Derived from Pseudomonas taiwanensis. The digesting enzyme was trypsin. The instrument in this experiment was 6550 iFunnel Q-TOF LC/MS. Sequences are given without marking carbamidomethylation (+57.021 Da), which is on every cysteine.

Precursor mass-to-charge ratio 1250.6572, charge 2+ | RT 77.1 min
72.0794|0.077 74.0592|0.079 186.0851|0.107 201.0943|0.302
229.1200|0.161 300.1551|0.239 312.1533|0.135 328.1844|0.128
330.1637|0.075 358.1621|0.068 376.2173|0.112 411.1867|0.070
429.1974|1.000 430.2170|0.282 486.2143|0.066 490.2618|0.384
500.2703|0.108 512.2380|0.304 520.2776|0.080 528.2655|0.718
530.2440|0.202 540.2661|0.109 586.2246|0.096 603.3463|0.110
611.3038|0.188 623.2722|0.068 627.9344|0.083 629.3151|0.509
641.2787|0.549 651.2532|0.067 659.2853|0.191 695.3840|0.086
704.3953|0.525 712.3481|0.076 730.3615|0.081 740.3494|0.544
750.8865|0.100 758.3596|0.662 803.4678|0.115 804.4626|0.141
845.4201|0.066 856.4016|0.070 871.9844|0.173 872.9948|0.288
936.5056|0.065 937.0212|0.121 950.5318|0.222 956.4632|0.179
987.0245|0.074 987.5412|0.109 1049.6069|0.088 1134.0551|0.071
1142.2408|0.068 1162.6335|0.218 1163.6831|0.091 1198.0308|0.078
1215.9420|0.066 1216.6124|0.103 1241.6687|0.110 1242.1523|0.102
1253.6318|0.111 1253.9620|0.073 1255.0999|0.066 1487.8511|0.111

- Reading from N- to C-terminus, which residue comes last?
  Lysine (K).

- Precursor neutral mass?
  Taking the proton mass 1.00728 off the m/z and then multiplying by 2 gives 2499.300 Da.

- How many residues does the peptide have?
  Number of residues: 23.

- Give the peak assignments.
  376.22: y3 +QTK | 490.26: y4 +N | 603.35: y5 +L | 704.40: y6 +T | 803.47: y7 +V | 950.53: y8 +F | 1049.61: y9 +V | 1487.85: y13 | 871.98: y16 2+ +PTG | 936.51: y17 2+ +E | 987.02: y18 2+ +T | 300.16: b3 +AEV | 429.20: b4 +E | 528.27: b5 +V | 629.32: b6 +T | 758.36: b7 +E | 956.46: b9 +PT | 411.19: b4-H2O | 611.30: b6-H2O | 740.35: b7-H2O | 500.27: a5 | 730.36: a7 | 1241.67: parent-H2O 2+ | 1242.15: parent-NH3 2+ | 229.12: int EV | 312.15: int EVT-H2O | 328.18: int VEV | 330.16: int EVT | 358.16: int EVE | 72.08: immonium V | 74.06: immonium T

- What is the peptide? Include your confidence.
  AEVEVTEPTGPDLLVFVTLNQTK (99%)

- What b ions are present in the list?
  b3, b4, b5, b6, b7 and b9.

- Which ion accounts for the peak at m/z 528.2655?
  Assignment for m/z 528.2655: b5, i.e. the first 5 residues (AEVEV), charge 1+.

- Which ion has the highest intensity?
  It is b4 at m/z 429.1974: the first 4 residues (AEVE), charge 1+.

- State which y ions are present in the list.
  y3, y4, y5, y6, y7, y8, y9, y13, y16, y17 and y18.